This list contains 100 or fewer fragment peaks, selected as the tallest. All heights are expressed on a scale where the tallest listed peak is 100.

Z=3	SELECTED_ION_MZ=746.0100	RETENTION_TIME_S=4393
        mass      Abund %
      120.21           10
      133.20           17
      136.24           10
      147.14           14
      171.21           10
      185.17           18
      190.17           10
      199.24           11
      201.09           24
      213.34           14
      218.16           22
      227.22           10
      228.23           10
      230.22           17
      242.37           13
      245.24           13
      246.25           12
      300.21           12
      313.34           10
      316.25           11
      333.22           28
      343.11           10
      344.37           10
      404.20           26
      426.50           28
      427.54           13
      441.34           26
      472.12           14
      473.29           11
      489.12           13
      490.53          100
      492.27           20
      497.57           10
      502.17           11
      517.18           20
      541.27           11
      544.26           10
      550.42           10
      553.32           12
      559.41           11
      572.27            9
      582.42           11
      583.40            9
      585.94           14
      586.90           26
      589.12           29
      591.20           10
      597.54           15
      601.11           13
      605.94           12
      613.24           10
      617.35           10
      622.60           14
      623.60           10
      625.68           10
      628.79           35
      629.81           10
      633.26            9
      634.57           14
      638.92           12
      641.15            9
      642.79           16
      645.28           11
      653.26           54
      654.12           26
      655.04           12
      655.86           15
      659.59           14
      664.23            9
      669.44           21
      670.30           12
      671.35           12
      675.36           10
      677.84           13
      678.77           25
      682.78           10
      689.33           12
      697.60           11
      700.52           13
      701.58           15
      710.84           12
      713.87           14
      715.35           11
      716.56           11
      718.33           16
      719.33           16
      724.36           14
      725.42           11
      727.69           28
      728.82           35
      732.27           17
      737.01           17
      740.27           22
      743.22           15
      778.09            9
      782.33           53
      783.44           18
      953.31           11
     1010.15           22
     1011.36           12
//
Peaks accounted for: nothing assigned
Sequence: none found
Observed mass: 2235.008 Da

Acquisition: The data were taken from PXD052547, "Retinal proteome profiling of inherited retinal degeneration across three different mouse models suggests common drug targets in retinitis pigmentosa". The sample was taken from Mus musculus. Conditions of this sample: material: retina; genotype: RhoP23H/WT heterozygous; health: retinitis pigmentosa model (autosomal dominant). Digestion enzyme: trypsin. Measured on Orbitrap Fusion Lumos (HCD). MS2 resolution: low (0.5 m/z tolerance).